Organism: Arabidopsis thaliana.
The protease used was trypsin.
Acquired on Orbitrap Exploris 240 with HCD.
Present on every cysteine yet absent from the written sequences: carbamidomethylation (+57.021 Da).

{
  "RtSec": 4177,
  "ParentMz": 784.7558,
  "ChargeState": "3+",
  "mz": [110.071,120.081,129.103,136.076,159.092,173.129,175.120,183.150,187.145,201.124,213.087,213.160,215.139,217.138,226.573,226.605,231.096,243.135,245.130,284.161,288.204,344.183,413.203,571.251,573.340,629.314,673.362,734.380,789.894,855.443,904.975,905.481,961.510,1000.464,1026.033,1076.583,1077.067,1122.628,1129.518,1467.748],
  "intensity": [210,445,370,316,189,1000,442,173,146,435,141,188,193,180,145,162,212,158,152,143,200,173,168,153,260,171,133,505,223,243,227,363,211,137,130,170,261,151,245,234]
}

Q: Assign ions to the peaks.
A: y(1) at 175.120, y(2) at 288.204, y(7) at 1000.464, y(8) at 1129.518, y(9) 2+ at 629.314, y(11) at 1467.748, y(11) 2+ at 734.380, y(13) 2+ at 855.443, y(14) 2+ at 904.975, y(15) 2+ at 961.510, y(16) 2+ at 1026.033, b(2) at 201.124, y(12)-H2O 2+ at 789.894, b(3)-H2O at 284.161, b(4)-H2O at 413.203, a(2) at 173.129, int. LT-CO at 187.145, int. TE-H2O at 213.087, int. LV at 213.160, int. LT at 215.139, int. TE at 231.096, int. EL at 243.135, int. LTE at 344.183, immonium Y at 136.076, y(14) 2+ 13C at 905.481

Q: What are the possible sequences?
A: SLTELVLEPLKEEQYYEIR - confident

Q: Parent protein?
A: (thale cress) hypothetical protein (AT9943_LOCUS7649, A0A7G2EBP1), residues 2563 to 2581; number of other genes with the same peptide: 1.

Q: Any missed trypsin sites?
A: The enzyme failed to cut after K11, giving a count of 1.